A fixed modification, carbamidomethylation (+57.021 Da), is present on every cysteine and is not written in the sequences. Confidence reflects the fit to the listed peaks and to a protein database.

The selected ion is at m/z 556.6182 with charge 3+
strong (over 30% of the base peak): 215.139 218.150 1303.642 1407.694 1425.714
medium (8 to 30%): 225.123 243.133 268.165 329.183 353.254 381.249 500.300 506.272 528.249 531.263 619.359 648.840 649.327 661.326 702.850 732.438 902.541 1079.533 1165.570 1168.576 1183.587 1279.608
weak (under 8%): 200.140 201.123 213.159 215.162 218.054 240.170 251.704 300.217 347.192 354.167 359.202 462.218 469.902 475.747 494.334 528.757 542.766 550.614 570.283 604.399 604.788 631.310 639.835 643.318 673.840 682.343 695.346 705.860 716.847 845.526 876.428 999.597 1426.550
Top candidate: EIEIVTASVLLDEAK with a calcium ion in place of two protons (+37.947 Da); the site is not settled (confidence 0.40); alternatively none of these (confidence 0.60)
Observed mass: 1666.833 Da
Annotated peaks:
mz,ion
200.140,y2-H2O
201.123,y2-NH3
213.159,int. IV
215.139,a2
218.150,y2
225.123,b2-H2O
243.133,b2
329.183,y3-H2O
347.192,y3
354.167,b3-H2O
542.766,y10²⁺
550.614,precursor-H2O³⁺
639.835,y12-H2O²⁺
648.840,y12²⁺
1165.570,y11-H2O
1183.587,y11
1303.642,b12-H2O
1407.694,y13-H2O
1425.714,y13

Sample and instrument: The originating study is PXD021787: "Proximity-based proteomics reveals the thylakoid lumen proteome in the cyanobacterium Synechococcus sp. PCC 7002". The study's record names Synechococcus sp. and Picosynechococcus sp. PCC 7002. Recorded for this sample: strain: PCC 7002; material: cells; medium: A+ medium, 37 °C, continuous light; treatment: biotin-phenol 2.5 mM 30 min then H2O2 10 mM 1 min (APEX2 labelling); extract: streptavidin enrichment of biotinylated proteins, on-bead trypsin digest. enzyme=trypsin. MS/MS acquired on Q Exactive HF-X. Fragment peaks have been charge-reduced to 1+ wherever their charge could be determined.